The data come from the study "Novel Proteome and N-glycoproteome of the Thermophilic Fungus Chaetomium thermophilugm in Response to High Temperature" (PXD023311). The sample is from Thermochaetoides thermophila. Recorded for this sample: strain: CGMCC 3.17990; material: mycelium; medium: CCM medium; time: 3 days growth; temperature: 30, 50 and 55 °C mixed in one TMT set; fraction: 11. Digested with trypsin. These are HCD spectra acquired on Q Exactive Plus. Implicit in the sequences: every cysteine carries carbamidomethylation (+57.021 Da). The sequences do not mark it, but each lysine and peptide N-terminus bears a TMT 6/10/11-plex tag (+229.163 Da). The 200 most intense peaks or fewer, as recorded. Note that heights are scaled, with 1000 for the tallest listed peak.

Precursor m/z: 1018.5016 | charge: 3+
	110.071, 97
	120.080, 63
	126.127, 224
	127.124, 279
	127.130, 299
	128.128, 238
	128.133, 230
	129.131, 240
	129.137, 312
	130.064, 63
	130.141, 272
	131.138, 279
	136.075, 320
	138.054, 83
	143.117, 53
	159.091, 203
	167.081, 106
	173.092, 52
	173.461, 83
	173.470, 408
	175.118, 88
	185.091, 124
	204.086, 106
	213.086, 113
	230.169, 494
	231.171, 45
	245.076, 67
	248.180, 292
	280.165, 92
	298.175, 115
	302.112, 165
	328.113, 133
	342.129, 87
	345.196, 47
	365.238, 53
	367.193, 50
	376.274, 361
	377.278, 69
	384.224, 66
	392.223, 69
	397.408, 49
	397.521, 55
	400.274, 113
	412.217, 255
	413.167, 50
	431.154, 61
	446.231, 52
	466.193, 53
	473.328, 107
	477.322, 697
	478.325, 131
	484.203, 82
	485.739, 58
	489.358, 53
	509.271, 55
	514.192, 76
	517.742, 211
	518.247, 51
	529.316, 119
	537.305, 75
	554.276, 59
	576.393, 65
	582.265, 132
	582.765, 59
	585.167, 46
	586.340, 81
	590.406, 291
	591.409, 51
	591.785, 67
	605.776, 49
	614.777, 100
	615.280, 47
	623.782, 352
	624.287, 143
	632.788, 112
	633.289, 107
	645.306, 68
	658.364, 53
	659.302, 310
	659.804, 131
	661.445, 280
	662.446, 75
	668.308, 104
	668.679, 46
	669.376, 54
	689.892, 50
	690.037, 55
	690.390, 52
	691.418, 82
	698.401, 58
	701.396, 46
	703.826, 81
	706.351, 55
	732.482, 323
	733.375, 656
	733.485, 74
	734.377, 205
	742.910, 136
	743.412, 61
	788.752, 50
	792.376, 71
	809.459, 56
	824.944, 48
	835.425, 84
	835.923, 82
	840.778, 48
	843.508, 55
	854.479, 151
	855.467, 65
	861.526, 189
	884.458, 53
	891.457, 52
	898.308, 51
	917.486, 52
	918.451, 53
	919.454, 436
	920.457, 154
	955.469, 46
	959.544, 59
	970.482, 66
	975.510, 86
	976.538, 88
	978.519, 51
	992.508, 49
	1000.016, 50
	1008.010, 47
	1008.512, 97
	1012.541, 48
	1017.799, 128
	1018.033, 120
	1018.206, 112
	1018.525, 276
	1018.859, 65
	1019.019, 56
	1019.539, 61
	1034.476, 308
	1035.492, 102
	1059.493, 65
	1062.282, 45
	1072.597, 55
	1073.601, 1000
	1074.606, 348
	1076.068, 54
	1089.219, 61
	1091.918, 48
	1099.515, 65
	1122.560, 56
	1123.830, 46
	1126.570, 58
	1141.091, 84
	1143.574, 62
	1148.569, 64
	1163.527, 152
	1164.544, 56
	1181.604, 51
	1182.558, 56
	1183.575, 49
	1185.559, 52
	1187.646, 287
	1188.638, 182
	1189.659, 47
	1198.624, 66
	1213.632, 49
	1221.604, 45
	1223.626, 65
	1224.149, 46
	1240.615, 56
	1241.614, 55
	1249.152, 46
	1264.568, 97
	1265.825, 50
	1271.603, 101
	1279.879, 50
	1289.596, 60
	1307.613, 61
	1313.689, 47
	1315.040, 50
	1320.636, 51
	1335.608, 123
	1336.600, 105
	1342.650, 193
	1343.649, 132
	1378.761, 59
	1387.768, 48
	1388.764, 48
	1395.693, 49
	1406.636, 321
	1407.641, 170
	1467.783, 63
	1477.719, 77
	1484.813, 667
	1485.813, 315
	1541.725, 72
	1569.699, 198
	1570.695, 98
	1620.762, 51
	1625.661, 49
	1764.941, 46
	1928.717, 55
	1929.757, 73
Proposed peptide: VAEGM[Oxidation]WDETAAYPSLNPDEAAITK
Probability: 90%
PTMs: oxidation on M5; Monoisotopic mass: 3052.5105 Da; Share of listed intensity explained: 60%; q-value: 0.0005; Taxon: Chaetomium thermophilum
Peaks accounted for: 1073.601 y8, 477.322 y2, 1484.813 y12, 733.375 b5, 230.169 intact tag, 919.454 b6, 376.274 y1, 1074.606 y8 isotope, 732.482 y5, 1406.636 b11, 136.075 Y immonium, 1485.813 y12 isotope, 129.137 reporter, 1034.476 b7, 127.130 reporter, 590.406 y3, 1187.646 y9, 661.445 y4, 127.124 reporter, 131.138 reporter, 130.141 reporter, 412.217 internal-PSLN, 129.131 reporter, 128.128 reporter, 128.133 reporter, 126.127 reporter, 734.377 b5 isotope, 159.091 W immonium, 1569.699 b12, 1342.650 b11-CH4SO, 861.526 y6, 1407.641 b11 isotope, 302.112 internal-WD, 920.457 b6 isotope, 1163.527 b8, 742.910 y12²⁺, 1343.649 b11-CH4SO isotope, 478.325 y2 isotope, 185.091 internal-PS, 1335.608 b10, 529.316 b3, 298.175 internal-PSL, 213.086 internal-PD, 400.274 b2, 167.081 internal-PS-H2O, 1336.600 b10 isotope, 1271.603 b10-CH4SO, 1570.695 b12 isotope, 1264.568 b9, 280.165 internal-PSL-H2O, 976.538 y7, 342.129 internal-PDE, 484.203 internal-PDEAA, 586.340 b4, 662.446 y4 isotope, 537.305 y8²⁺, 733.485 y5 isotope, 377.278 y1 isotope, 245.076 internal-DE, 970.482 b7-CH4SO, 1467.783 y12-NH3, 743.412 y12²⁺ isotope, 1307.613 a10, 431.154 internal-WDE, 843.508 y6-H2O, 509.271 internal-PSLNP, 669.376 b5-CH4SO, 173.092 internal-TA, 891.457 a6, 591.409 y3 isotope, 413.167 internal-PDEA, 1388.764 y11 isotope, 1387.768 y11, 231.171 intact tag isotope